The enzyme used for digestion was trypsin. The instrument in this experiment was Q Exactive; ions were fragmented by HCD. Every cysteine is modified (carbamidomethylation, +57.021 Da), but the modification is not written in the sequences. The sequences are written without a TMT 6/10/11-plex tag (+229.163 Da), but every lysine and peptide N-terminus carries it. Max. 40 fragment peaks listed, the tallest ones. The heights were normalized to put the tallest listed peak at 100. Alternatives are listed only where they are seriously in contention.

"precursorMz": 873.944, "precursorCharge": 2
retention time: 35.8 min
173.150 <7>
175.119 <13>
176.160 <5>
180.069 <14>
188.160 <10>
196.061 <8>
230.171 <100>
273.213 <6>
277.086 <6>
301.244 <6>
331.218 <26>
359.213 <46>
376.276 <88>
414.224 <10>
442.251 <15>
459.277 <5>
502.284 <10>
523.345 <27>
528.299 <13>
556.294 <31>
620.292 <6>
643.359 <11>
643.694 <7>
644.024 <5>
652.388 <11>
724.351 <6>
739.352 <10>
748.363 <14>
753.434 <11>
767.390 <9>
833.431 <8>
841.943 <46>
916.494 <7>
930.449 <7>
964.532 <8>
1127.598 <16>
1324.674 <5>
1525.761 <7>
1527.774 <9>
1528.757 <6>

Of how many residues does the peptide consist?
It has 10 residues.

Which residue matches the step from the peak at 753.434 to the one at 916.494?
A residue mass of 163.063, that of tyrosine (Y), matches the observed gap of 163.060.

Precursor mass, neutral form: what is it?
From (m/z − 1.00728) × 2 we get 1745.873 Da.

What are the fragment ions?
- 376.276: y1+
- 523.345: y2+
- 652.388: y3+
- 753.434: y4+
- 916.494: y5+
- 1127.598: y7+
- 359.213: b1+
- 620.292: b3+
- 1324.674: y9-CH4SO+
- 442.251: b2-CH4SO+
- 556.294: b3-CH4SO+
- 767.390: b5-CH4SO+
- 930.449: b6-CH4SO+
- 331.218: a1+
- 841.943: precursor-CH4SO++
- 230.171: cleaved tag

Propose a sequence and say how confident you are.
EM(ox)NPNYTEFK - 0.99

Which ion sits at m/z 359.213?
The peak at m/z 359.213 is assigned to b1+, which represents the first residue (E), charge 1+.

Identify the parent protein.
Glycogen synthase kinase-3 alpha (Gsk3a, Q2NL51), residues 346 to 355 (not unique: other genes encoding it, 1).

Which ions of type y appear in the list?
y1, y2, y3, y4, y5 and y7.

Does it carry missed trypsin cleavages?
The peptide contains none.